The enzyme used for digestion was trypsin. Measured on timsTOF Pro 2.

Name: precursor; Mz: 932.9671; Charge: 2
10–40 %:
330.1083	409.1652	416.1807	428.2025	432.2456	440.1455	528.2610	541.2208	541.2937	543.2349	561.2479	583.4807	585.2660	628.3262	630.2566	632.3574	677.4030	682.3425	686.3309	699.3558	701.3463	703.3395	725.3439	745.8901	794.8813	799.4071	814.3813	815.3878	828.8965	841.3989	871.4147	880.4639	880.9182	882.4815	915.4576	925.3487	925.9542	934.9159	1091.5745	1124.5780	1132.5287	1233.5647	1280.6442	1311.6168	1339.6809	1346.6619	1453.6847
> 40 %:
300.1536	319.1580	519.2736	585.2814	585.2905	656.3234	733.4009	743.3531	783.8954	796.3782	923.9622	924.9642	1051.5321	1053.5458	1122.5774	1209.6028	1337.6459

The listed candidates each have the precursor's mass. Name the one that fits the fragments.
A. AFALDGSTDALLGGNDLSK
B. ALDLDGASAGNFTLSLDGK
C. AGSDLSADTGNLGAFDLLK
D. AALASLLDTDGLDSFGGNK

B - ALDLDGASAGNFTLSLDGK. b and y ions that find a matching peak: 0 for A, 21 for B, 0 for C and 0 for D.

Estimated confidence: almost certain, 99%
Annotated peaks: 319.1580 -> y3, 432.2456 -> y4, 519.2736 -> y5, 632.3574 -> y6, 733.4009 -> y7, 880.4639 -> y8, 1051.5321 -> y10, 1122.5774 -> y11, 1209.6028 -> y12, 1280.6442 -> y13, 1337.6459 -> y14, 300.1536 -> b3, 528.2610 -> b5, 585.2905 -> b6, 656.3234 -> b7, 743.3531 -> b8, 814.3813 -> b9, 871.4147 -> b10, 1132.5287 -> b12, 1233.5647 -> b13, 1346.6619 -> b14, 725.3439 -> b8-H2O, 796.3782 -> b9-H2O, 628.3262 -> a7, 923.9622 -> p-H2O²⁺